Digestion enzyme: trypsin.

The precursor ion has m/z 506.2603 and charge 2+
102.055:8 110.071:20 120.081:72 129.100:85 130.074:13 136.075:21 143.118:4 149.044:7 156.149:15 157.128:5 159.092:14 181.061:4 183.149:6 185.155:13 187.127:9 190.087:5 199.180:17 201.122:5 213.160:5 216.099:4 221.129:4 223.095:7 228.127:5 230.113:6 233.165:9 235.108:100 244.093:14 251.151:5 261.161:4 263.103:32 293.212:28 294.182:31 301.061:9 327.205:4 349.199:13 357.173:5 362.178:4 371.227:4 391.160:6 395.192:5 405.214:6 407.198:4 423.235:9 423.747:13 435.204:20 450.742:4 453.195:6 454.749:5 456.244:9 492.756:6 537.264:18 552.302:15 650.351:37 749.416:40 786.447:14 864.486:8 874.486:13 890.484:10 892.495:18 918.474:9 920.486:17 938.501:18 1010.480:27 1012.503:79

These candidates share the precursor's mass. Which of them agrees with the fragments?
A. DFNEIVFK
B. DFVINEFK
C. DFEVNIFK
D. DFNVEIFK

B

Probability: 95%
Peak labels:
  102.06 immonium E
  120.08 immonium F
  235.11 a2
  263.10 b2
  294.18 y2
  327.21 internal-VIN
  362.18 b3
  391.16 internal-NEF
  405.21 y3-H2O
  456.24 internal-VINE
  537.26 y4
  650.35 y5
  749.42 y6